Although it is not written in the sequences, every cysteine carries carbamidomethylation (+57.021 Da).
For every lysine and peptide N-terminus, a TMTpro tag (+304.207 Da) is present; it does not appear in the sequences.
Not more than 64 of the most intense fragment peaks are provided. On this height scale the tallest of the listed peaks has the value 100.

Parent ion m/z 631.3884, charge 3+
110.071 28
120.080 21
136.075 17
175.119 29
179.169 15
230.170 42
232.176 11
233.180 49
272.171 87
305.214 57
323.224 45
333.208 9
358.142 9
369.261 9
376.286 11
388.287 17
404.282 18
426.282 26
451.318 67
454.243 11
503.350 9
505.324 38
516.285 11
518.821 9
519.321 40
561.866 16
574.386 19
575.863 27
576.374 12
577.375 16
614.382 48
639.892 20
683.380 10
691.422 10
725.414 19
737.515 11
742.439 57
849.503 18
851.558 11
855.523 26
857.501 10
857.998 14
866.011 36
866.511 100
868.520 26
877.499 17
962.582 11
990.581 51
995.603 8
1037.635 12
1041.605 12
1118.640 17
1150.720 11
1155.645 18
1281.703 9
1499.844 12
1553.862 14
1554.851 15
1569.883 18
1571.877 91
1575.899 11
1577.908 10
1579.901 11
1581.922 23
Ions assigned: 451.318 is y1 | 614.382 is y2 | 742.439 is y3 | 855.523 is y4 | 1041.605 is y5 | 1155.645 is y6 | 737.515 is b1 | 369.261 is b1(2+) | 851.558 is b2 | 426.282 is b2(2+) | 1037.635 is b3 | 519.321 is b3(2+) | 1150.720 is b4 | 575.863 is b4(2+) | 639.892 is b5(2+) | 725.414 is y3-NH3 | 136.075 is Imm-Y | 305.214 is tag ion
Matches:
* KNWIQYK | almost certain, 99%
Modifications: only the fixed ones
Molecular formula: C71[13C]21H145N15[15N]6O20
Monoisotopic mass: 1891.1501 Da
Precursor error: -3.6 ppm
Bonds covered: 6 of 6
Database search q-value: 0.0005
Taxon: Homo sapiens
Stretches of unproven order: none

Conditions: The biological source of the sample is Homo sapiens. Protein digestion was performed with trypsin. The measurements used Orbitrap Exploris 480 as the mass spectrometer and HCD for fragmentation.